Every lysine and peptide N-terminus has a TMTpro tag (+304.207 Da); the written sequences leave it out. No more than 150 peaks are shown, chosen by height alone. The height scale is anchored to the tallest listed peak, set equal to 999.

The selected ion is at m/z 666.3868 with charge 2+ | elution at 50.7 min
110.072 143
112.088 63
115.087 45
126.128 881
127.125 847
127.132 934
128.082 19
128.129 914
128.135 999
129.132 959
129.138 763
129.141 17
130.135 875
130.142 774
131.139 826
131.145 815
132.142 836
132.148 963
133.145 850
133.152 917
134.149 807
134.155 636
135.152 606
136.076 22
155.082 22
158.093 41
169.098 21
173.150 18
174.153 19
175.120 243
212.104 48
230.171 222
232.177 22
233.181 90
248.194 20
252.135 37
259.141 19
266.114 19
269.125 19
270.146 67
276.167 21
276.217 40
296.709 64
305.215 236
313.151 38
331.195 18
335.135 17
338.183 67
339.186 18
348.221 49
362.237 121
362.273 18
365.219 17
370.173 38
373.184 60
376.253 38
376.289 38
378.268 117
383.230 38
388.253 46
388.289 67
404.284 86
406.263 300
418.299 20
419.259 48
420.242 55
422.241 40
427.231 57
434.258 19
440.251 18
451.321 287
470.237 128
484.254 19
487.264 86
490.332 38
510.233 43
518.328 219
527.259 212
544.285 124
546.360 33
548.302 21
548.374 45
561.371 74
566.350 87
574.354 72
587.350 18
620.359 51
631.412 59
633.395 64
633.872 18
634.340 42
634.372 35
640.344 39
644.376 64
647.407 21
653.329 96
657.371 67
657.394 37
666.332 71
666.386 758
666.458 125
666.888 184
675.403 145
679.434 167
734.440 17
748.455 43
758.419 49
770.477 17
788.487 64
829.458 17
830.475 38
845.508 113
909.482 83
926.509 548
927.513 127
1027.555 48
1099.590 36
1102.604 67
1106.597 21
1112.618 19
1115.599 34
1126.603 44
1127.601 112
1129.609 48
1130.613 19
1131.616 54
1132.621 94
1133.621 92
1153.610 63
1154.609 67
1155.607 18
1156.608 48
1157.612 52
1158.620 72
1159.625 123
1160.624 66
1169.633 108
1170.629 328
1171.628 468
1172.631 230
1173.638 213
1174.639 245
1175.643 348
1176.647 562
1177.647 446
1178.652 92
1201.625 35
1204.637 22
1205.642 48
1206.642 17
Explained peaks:
175.120  y1
276.167  y2
487.264  y4
544.285  y5
657.371  y6
758.419  y7
829.458  y8
926.509  y9
406.263  b1
574.354  b3
675.403  b4
788.487  b5
845.508  b6
158.093  y1-17
259.141  y2-17
373.184  y3-17
470.237  y4-17
527.259  y5-17
640.344  y6-17
909.482  y9-17
657.394  b4-18
770.477  b5-18
378.268  a1
546.360  a3
647.407  a4
666.386  p(2+)
252.135  internal PAT-18
269.125  internal GPN
270.146  internal PAT
313.151  internal PNT
370.173  internal GPNT
383.230  internal PATL
440.251  internal PATLG
112.088  immonium R-17
305.215  cleaved tag
126.128  reporter ion
127.125  reporter ion
127.132  reporter ion
128.129  reporter ion
128.135  reporter ion
129.132  reporter ion
129.138  reporter ion
129.141  reporter ion
130.135  reporter ion
130.142  reporter ion
131.139  reporter ion
131.145  reporter ion
132.142  reporter ion
132.148  reporter ion
133.145  reporter ion
133.152  reporter ion
134.149  reporter ion
134.155  reporter ion
135.152  reporter ion
666.888  p(2+)+i
927.513  y9+i
Call: TPATLGPNTR (confident, 99%)
Share of listed intensity explained: 72%; Bond coverage: 8 of 9; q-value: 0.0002; Organism: Mus musculus; Observed mass: 1330.759 Da

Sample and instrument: Organism(s): Mus musculus. enzyme=trypsin. MS instrument: Orbitrap Exploris 480 | fragmentation: HCD.